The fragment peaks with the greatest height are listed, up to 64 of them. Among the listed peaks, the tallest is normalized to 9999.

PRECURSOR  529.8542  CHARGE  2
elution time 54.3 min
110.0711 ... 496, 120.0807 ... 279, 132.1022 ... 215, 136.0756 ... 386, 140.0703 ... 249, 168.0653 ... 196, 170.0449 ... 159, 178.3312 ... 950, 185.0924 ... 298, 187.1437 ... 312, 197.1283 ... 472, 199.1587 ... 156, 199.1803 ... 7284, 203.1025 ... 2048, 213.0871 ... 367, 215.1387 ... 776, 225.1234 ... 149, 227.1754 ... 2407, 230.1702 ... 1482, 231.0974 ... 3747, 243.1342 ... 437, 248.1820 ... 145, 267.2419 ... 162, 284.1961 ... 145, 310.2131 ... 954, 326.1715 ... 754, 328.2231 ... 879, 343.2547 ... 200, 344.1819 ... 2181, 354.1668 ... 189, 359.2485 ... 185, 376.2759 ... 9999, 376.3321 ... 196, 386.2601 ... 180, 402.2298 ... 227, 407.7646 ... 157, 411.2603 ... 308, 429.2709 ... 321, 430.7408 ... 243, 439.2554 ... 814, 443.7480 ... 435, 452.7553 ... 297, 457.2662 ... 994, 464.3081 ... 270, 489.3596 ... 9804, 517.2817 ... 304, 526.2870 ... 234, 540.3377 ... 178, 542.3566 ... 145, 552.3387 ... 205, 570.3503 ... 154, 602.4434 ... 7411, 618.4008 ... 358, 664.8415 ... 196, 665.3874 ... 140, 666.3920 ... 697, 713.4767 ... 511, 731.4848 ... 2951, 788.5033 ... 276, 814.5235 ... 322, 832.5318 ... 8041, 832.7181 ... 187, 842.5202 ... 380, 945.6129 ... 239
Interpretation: ITIEILK[+229.1629]
Reliability: 80%
Alternatives: LTLEILK[+229.1629] - 5%; ITLELIK[+229.1629] - 5%; ITLELLK[+229.1629] - 5%
These differ only by I and L, which have the same mass.
Neutral mass: 1057.694 Da
Identified fragments (first sequence): 187.14 -> a2; 197.13 -> b2-H2O; 199.18 -> internal-IL-CO; 215.14 -> b2; 225.12 -> internal-IE-H2O; 227.18 -> internal-IL; 230.17 -> cleaved tag; 243.13 -> internal-IE; 310.21 -> b3-H2O; 326.17 -> internal-TIE-H2O; 328.22 -> b3; 344.18 -> internal-TIE; 359.25 -> y1-NH3; 376.28 -> y1; 429.27 -> a4; 439.26 -> b4-H2O; 457.27 -> b4; 464.31 -> y6-H2O^2; 489.36 -> y2; 542.36 -> a5; 552.34 -> b5-H2O; 570.35 -> b5; 602.44 -> y3; 713.48 -> y4-H2O; 731.48 -> y4; 945.61 -> y6

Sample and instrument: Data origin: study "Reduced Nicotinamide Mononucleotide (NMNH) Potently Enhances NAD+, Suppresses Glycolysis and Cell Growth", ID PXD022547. The sample was obtained from Homo sapiens. Sample details: material: cultured cells. Cleavage enzyme: trypsin. Spectra were recorded on Orbitrap Fusion Lumos using HCD fragmentation.